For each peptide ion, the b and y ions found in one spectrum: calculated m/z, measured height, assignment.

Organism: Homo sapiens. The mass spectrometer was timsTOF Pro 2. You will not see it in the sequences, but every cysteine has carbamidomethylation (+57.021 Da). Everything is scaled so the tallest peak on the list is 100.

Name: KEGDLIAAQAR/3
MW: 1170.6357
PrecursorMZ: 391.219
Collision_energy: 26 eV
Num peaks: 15
246.156 8 y2
258.145 3 b2
315.166 8 b3
374.215 23 y3
429.246 3 y8²⁺
430.193 13 b4
445.252 38 y4
463.751 7 b9²⁺
499.269 4 b10²⁺
516.289 100 y5
543.277 15 b5
629.373 11 y6
656.361 10 b6
727.398 8 b7
798.436 6 b8

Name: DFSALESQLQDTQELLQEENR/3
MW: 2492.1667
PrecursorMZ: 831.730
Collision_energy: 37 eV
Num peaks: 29
289.162 29 y2
350.135 65 b3
418.204 79 y3
421.172 51 b4
451.241 100 y7²⁺
534.256 73 b5
547.247 29 y4
579.791 43 y9²⁺
630.315 37 y10²⁺
663.298 87 b6
675.306 60 y5
687.828 32 y11²⁺
750.330 27 b7
788.390 67 y6
878.389 41 b8
901.474 36 y7
915.945 39 y15²⁺
980.466 45 y16²⁺
991.473 45 b9
1030.516 41 y8
1037.008 38 y17²⁺
1072.527 44 y18²⁺
1119.532 21 b10
1158.575 55 y9
1234.559 39 b11
1259.623 15 y10
1335.606 14 b12
1374.650 25 y11
1592.708 7 b14

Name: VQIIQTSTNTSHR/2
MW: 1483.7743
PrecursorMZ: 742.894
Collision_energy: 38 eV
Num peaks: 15
228.134 67 b2
341.218 38 b3
399.210 47 y3
454.302 47 b4
500.258 33 y4
582.361 59 b5
614.300 20 y5
683.409 34 b6
715.348 18 y6
770.441 40 b7
802.380 41 y7
903.428 41 y8
1031.486 100 y9
1144.571 58 y10
1257.655 25 y11

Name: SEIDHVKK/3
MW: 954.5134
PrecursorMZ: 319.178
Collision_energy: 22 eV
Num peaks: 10
256.171 100 y4²⁺
275.208 41 y2
313.685 31 y5²⁺
370.227 83 y6²⁺
374.276 36 y3
445.193 35 b4
511.335 63 y4
582.252 31 b5
626.362 81 y5
739.446 55 y6

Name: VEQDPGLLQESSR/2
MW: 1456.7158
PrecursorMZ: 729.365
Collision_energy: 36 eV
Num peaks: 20
229.118 21 b2
349.183 23 y3
357.177 26 b3
472.204 27 b4
478.226 7 y4
569.257 21 b5
606.284 37 y5
626.278 9 b6
719.368 37 y6
739.362 28 b7
832.452 24 y7
852.446 11 b8
889.474 23 y8
980.505 8 b9
986.527 100 y9
1101.553 37 y10
1109.547 3 b10
1196.579 15 b11
1229.612 8 y11
1358.655 6 y12

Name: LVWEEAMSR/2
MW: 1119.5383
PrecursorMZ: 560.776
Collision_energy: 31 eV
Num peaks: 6
393.191 21 y3
464.229 65 y4
593.271 85 y5
722.314 100 y6
908.393 61 y7
1007.461 43 y8

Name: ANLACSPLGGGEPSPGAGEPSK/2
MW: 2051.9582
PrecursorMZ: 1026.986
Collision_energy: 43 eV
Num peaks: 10
370.208 100 b4
517.262 62 y5
588.299 50 y6
645.320 51 y7
714.324 67 b7
884.429 64 b9
998.472 48 b11
1055.500 31 y11
1112.522 58 y12
1339.649 55 y15

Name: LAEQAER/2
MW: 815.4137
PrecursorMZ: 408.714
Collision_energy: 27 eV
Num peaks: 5
304.162 36 y2
375.199 32 y3
503.257 57 y4
632.300 70 y5
703.337 100 y6